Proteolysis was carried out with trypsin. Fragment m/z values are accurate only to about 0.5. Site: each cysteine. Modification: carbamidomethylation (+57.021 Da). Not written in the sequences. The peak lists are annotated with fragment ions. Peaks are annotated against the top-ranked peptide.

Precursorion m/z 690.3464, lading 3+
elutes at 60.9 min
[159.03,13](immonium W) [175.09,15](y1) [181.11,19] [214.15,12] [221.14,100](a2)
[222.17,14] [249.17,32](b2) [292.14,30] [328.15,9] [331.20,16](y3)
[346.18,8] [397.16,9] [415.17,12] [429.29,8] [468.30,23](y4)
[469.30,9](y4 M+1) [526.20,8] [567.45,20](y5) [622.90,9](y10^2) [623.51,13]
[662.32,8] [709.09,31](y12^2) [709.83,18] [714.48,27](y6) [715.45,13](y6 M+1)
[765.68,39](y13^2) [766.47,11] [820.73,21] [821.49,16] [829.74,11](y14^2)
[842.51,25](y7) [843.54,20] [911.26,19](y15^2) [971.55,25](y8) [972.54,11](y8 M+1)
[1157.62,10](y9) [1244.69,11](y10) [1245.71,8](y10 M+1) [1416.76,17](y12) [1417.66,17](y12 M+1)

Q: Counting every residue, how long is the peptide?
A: It has 17 residues.

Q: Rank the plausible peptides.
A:
#1 TFYQIGDSWEKFVHGVR (99%)

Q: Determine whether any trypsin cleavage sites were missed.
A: Yes; the enzyme missed 1, after K11.

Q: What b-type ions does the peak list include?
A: b2.

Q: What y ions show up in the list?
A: y1, y3, y4, y5, y6, y7, y8, y9, y10, y12, y13, y14 and y15.